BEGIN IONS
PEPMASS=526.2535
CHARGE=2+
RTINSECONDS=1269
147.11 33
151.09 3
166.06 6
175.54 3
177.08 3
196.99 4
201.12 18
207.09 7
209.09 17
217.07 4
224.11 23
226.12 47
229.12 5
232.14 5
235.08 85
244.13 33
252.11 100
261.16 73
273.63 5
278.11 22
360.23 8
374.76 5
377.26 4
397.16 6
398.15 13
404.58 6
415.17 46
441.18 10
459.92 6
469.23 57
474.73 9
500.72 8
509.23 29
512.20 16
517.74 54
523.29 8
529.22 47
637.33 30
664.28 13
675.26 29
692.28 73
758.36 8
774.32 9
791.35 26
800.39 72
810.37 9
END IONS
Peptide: NHYNYVNK - secure
Modifications: none
Calculated monoisotopic mass: 1050.4883 Da
Share of listed intensity explained: 80%
Cleavages seen: 7 of 7
Protein match: (thale cress) hypothetical protein (AT9943_LOCUS12798, A0A7G2EVC9)
Species: Arabidopsis thaliana
Neutral mass: 1050.492 Da
Annotation: 147.11 -> y1+, 261.16 -> y2+, 360.23 -> y3+, 523.29 -> y4+, 637.33 -> y5+, 800.39 -> y6+, 469.23 -> y7++, 252.11 -> b2+, 415.17 -> b3+, 529.22 -> b4+, 692.28 -> b5+, 791.35 -> b6+, 244.13 -> y2-NH3+, 235.08 -> b2-NH3+, 397.16 -> b3-H2O+, 398.15 -> b3-NH3+, 512.20 -> b4-NH3+, 675.26 -> b5-NH3+, 774.32 -> b6-NH3+, 224.11 -> a2+, 517.74 -> prec-NH3++, 278.11 -> internal YN, 441.18 -> internal YNY

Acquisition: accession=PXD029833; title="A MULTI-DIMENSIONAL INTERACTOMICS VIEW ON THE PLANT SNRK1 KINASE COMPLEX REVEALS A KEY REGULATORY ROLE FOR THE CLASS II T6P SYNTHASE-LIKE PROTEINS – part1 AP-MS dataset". The sample derives from Arabidopsis thaliana. Protein cleavage by trypsin.